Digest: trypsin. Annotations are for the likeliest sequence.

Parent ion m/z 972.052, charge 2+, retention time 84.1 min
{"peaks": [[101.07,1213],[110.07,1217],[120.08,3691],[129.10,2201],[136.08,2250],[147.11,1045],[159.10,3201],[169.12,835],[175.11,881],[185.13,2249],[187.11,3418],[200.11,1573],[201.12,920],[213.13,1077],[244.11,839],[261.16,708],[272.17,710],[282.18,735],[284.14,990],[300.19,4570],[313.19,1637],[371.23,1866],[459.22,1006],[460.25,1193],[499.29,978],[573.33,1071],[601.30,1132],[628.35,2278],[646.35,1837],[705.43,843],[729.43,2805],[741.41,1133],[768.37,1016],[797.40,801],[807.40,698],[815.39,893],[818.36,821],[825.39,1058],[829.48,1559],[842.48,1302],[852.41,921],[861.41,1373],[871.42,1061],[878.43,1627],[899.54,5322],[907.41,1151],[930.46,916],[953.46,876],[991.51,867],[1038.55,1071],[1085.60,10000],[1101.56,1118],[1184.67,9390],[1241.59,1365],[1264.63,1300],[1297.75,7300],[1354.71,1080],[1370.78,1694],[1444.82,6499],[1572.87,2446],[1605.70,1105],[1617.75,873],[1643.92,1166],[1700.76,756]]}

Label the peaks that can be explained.
101.07 [imm(Q)] | 120.08 [imm(F)] | 185.13 [LA internal] | 201.12 [SI internal] | 261.16 [FL internal] | 282.18 [b3-H2O] | 300.19 [b3] | 313.19 [LAQ internal] | 371.23 [b4] | 460.25 [LAQF internal] | 499.29 [b5] | 573.33 [y6] | 628.35 [b6-H2O] | 646.35 [b6] | 729.43 [y7] | 899.54 [y9] | 1085.60 [y11] | 1184.67 [y12] | 1297.75 [y13] | 1370.78 [b13] | 1444.82 [y14] | 1572.87 [y15] | 1643.92 [y16]

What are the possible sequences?
SVLAQFLVDAGIRPVSIAS - 0.98